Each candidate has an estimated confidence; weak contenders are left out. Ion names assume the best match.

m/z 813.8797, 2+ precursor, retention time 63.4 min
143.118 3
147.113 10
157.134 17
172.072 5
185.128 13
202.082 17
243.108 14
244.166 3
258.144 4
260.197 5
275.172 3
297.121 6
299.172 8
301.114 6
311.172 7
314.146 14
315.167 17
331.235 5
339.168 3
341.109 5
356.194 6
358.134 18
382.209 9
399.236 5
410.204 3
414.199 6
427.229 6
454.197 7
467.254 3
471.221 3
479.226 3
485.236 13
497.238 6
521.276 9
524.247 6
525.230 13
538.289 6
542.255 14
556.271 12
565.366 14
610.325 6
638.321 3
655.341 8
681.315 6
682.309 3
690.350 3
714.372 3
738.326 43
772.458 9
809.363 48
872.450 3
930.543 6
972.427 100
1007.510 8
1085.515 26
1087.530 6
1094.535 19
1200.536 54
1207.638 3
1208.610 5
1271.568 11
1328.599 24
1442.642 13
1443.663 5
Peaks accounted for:
972.427: y8
1200.536: y10
809.363: y7
738.326: y6
1085.515: y9
1328.599: y12
358.134: int(NGAD)
157.134: a2
542.255: b6
243.108: int(NGA)
185.128: b2
1442.642: y13
525.230: b6-NH3
1271.568: y11
147.113: y1
521.276: y4
299.172: b3
655.341: b7
681.315: y5
356.194: b4
427.229: b5
524.247: b6-H2O
172.072: int(NG)
260.197: y2
399.236: a5
638.321: b7-NH3
410.204: b5-NH3
339.168: b4-NH3
Best candidate: ALNGADIYAGC[Carbamidomethyl]C[Carbamidomethyl]TLK, probable
Mods: carbamidomethylation on C11 and carbamidomethylation on C12
Molecular formula: C68H111N19O23S2
Monoisotopic mass: 1625.7542 Da
Precursor mass error: -5.7 ppm
Explained intensity: 66%
Cleavages seen: 12 of 14
Protein match: Heterogeneous nuclear ribonucleoprotein L-like (HNRNPLL, Q8WVV9)
Residues: 224-238
Order not shown by the fragments: A1-L2, C12-T13

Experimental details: The sample was prepared from Homo sapiens. Sample conditions: strain: NB4; material: cells; medium: RPMI-1640; method: label-free nanoLC-MS/MS, Q Exactive, Top10 HCD. Fragmentation = HCD.